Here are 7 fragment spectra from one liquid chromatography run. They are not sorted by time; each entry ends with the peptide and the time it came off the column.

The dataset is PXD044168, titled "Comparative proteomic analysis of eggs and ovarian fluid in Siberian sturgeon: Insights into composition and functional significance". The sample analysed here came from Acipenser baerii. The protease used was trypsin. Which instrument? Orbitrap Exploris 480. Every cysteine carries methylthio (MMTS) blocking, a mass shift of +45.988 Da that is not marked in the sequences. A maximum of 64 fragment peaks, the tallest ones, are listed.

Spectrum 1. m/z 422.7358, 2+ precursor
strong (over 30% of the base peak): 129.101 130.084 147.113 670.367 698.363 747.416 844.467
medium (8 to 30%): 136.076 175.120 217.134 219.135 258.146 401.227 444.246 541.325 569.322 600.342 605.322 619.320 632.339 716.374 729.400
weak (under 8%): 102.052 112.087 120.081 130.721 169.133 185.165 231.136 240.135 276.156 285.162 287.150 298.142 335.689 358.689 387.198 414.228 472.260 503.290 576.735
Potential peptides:
#1 PFRPAEK, probability 99%
Matched peaks: imm R-NH3 = 112.087, imm F = 120.081, y1-H2O = 129.101, y1-NH3 = 130.084, y1 = 147.113, a2 = 217.134, y2-H2O = 258.146, y2 = 276.156, b5(2+) = 285.162, PAE internal = 298.142, b3 = 401.227, parent-NH3(2+) = 414.228, y4 = 444.246, a5 = 541.325, b5 = 569.322, y5 = 600.342, a6 = 670.367, b6 = 698.363, y6-H2O = 729.400, y6 = 747.416, parent = 844.467
RT: 10.4 min

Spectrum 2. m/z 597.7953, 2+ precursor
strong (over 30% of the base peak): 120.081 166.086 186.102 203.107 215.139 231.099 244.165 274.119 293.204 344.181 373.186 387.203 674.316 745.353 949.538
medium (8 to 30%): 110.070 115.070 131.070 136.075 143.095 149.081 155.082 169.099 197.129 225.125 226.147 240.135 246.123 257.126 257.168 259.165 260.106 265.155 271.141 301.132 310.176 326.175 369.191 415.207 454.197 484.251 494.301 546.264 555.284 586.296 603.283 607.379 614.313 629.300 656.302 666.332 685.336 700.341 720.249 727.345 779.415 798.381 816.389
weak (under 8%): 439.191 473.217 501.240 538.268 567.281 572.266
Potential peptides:
#1 TELMAGAAANVF, probability 99%
Matched peaks: imm F = 120.081, y1 = 166.086, b2 = 231.099, AAN internal = 257.126, MAG internal = 260.106, y2 = 265.155, AGAA internal = 271.141, b3-H2O = 326.175, b3 = 344.181, b5 = 546.264, b6 = 603.283, b7-H2O = 656.302, b7 = 674.316, b8-H2O = 727.345, b8 = 745.353, b9-H2O = 798.381, b9 = 816.389
RT: 66.7 min

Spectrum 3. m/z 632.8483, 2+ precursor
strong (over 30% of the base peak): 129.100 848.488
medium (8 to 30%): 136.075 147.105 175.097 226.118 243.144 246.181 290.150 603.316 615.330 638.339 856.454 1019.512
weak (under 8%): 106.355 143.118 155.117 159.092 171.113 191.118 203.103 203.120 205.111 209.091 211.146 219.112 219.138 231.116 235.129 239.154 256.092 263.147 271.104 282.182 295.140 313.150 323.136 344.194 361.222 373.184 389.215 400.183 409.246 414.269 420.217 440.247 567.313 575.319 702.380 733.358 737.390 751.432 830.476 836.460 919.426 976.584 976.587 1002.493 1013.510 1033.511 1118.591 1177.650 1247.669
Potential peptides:
#1 SSNKPLASAYVK, probability 99%
Matched peaks: imm Y = 136.075, PL internal = 211.146, NK internal = 243.144, y2 = 246.181, b3-H2O = 271.104, PLA internal = 282.182, b4-NH3 = 400.183, y3 = 409.246, b9-NH3(2+) = 420.217, PLASA internal = 440.247, y5 = 567.313, PLASAY internal = 603.316, y6 = 638.339, y7 = 751.432, y8-H2O = 830.476, y8 = 848.488, b9 = 856.454, y9 = 976.584, b10-NH3 = 1002.493, b10 = 1019.512, b11 = 1118.591, y11 = 1177.650
RT: 21.9 min

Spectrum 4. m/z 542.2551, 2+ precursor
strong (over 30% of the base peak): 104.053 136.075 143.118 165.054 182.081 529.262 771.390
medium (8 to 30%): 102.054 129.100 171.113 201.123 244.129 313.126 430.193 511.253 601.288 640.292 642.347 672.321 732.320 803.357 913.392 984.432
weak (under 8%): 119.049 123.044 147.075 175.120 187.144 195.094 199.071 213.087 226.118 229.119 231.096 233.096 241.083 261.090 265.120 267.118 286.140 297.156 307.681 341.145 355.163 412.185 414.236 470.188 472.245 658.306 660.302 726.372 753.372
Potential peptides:
#1 VADKDIEMY, probability 99%
Matched peaks: imm E = 102.054, imm M = 104.053, imm Y = 136.075, a2 = 143.118, b2 = 171.113, y1 = 182.081, DI-CO internal = 201.123, DI internal = 229.119, EM-CO internal = 233.096, DK internal = 244.129, EM internal = 261.090, b3 = 286.140, y2 = 313.126, b4 = 414.236, ADKD internal = 430.193, b5-H2O = 511.253, b5 = 529.262, b6 = 642.347, b7-H2O = 753.372, b7 = 771.390, y7 = 913.392, y8 = 984.432
RT: 30.5 min

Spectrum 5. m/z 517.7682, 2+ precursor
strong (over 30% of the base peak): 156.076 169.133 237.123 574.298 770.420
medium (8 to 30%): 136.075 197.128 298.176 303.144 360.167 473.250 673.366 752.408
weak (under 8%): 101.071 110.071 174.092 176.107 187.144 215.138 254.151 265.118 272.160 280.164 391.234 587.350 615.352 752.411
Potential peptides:
#1 TYPVTIGFH, probability 99%
Matched peaks: imm H = 110.071, imm Y = 136.075, y1 = 156.076, PV-CO internal = 169.133, TI-CO internal = 187.144, PV internal = 197.128, TI internal = 215.138, a2 = 237.123, TIG-H2O internal = 254.151, b2 = 265.118, TIG internal = 272.160, PVT-H2O internal = 280.164, PVT internal = 298.176, y2 = 303.144, y3 = 360.167, y4 = 473.250, y5 = 574.298, PVTIGF internal = 615.352, y6 = 673.366, y7-H2O = 752.408, y7 = 770.420
RT: 48.3 min

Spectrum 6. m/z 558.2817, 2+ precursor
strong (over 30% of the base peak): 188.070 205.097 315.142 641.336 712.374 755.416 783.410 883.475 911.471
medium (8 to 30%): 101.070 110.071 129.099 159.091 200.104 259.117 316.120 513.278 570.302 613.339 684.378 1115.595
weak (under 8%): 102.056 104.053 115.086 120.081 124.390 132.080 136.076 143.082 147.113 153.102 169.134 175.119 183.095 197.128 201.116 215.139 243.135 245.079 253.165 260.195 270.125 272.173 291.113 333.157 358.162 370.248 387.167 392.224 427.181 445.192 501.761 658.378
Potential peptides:
#1 RLQDGAAAQW, probability 99%
Matched peaks: imm Q = 101.070, AA-CO internal = 115.086, AA internal = 143.082, imm W = 159.091, AQ internal = 200.104, y1 = 205.097, b2-NH3 = 253.165, y2 = 333.157, y3-NH3 = 387.167, b4 = 513.278, b5 = 570.302, a6 = 613.339, b6 = 641.336, a7 = 684.378, b7 = 712.374, a8 = 755.416, b8 = 783.410, a9 = 883.475, b9 = 911.471
RT: 29.8 min

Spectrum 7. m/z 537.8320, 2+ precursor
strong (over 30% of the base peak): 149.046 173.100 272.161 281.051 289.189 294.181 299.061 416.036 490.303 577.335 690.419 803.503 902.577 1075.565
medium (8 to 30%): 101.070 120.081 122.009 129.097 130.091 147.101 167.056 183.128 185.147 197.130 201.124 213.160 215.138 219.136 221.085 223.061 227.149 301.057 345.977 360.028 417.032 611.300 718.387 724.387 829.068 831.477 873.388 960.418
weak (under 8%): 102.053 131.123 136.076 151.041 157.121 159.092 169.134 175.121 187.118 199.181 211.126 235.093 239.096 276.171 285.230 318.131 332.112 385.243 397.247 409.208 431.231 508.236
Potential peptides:
#1 TAVLISPVFK, probability 99%
Matched peaks: imm F = 120.081, b3 = 272.161, y2-H2O = 276.171, y2 = 294.181, b4 = 385.243, ISPV internal = 397.247, SPVF internal = 431.231, y4 = 490.303, y5 = 577.335, y6 = 690.419, y7 = 803.503, y8 = 902.577
RT: 54.4 min